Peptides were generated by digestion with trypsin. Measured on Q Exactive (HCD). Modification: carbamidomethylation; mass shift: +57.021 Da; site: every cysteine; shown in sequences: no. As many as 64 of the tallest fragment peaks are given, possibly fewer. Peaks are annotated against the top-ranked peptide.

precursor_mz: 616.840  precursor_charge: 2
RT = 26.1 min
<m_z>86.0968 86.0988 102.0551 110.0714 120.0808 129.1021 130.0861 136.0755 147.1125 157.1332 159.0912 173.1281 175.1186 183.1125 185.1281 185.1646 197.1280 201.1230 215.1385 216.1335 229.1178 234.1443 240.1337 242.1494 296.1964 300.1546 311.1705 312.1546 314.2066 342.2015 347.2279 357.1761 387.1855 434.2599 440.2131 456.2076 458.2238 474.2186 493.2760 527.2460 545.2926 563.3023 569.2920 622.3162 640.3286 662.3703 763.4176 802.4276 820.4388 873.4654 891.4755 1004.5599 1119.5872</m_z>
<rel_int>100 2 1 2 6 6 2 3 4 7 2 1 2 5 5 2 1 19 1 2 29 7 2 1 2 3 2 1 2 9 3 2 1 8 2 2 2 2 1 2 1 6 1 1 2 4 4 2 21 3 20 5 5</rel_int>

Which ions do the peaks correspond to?
147.11 [y1 +K]; 234.14 [y2 +S]; 347.23 [y3 +I]; 434.26 [y4 +S]; 563.30 [y5 +E]; 662.37 [y6 +V]; 763.42 [y7 +T]; 820.44 [y8 +G]; 891.48 [y9 +A]; 1004.56 [y10 +I]; 1119.59 [y11 +D]; 229.12 [b2 +ID]; 342.20 [b3 +I]; 129.10 [y1-H2O]; 130.09 [y1-NH3]; 216.13 [y2-H2O]; 545.29 [y5-H2O]; 802.43 [y8-H2O]; 873.47 [y9-H2O]; 201.12 [a2]; 314.21 [a3]; 157.13 [internal IA-CO]; 185.13 [internal IA]; 242.15 [internal IAG]; 300.15 [internal DIA]; 357.18 [internal DIAG]; 387.19 [internal GTVE]; 86.10 [Imm-L/I]; 102.06 [Imm-E]

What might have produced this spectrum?
IDIAGTVESISK
Confidence: almost certain, 99%
Alternatives: none found

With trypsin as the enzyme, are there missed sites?
Zero.